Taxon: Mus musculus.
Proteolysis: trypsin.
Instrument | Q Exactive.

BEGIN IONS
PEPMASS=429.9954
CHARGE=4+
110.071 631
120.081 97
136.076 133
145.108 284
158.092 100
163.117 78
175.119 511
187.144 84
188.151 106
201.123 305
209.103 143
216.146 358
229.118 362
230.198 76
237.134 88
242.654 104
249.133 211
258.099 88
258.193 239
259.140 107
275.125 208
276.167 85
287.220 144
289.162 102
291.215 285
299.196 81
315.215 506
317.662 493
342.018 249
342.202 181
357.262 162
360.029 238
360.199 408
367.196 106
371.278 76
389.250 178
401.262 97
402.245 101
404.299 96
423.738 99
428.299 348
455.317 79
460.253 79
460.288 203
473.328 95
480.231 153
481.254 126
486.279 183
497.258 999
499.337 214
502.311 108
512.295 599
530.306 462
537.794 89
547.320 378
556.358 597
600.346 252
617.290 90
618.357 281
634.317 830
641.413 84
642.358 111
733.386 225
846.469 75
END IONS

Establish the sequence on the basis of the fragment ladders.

The precursor is at m/z 429.9954, its charge is 4+, and its neutral mass is 1715.952 Da.

Series: y; read from: C-terminus; start: water plus a proton (19.018):
y1 175.119: +156.101 = R
y2 289.162: +114.043 = N
y3 360.199: +71.037 = A
y4 497.258: +137.059 = H
y5 634.317: +137.059 = H
y6 733.386: +99.069 = V
y7 846.469: +113.083 = L/I
MH+ - last y ion: 870.49 = unidentified residues

From the N-terminus, the b series, with one proton (1.007) as its origin:
b1 216.146: +215.139 = A with the terminal +144.10
b2 315.215: +99.069 = V
b4 530.306: +215.091 = a gap that fits N + T, or Q + S (order open)

Given the precursor mass, the b ion at 530.306 and the y ion at 846.469 break bonds that are 341.19 apart: unidentified residues

Putting the steps together: (+144.10)-AV[215.091 Da][341.19 Da]LVHHANR. This is not a full sequence. I and L are not distinguished.

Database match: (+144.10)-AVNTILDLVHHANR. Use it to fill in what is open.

215.091 = NT (calculated 215.091)
341.19 = ILD (calculated 341.195)
The peptide's calculated mass is 1715.955 Da.

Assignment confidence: almost certain, 99%
Assigned peaks: 175.119 = y1, 289.162 = y2, 360.199 = y3, 497.258 = y4, 249.133 = y4 2+, 634.317 = y5, 317.662 = y5 2+, 733.386 = y6, 367.196 = y6 2+, 846.469 = y7, 423.738 = y7 2+, 481.254 = y8 2+, 537.794 = y9 2+, 216.146 = b1, 315.215 = b2, 530.306 = b4, 158.092 = y1-NH3, 480.231 = y4-NH3, 617.290 = y5-NH3, 512.295 = b4-H2O, 188.151 = a1, 287.220 = a2, 401.262 = a3, 502.311 = a4, 201.123 = LD-CO internal, 209.103 = HA internal, 229.118 = LD internal, 237.134 = VH internal, 275.125 = HH internal, 342.202 = ILD internal, 110.071 = Imm-H, 145.108 = whole tag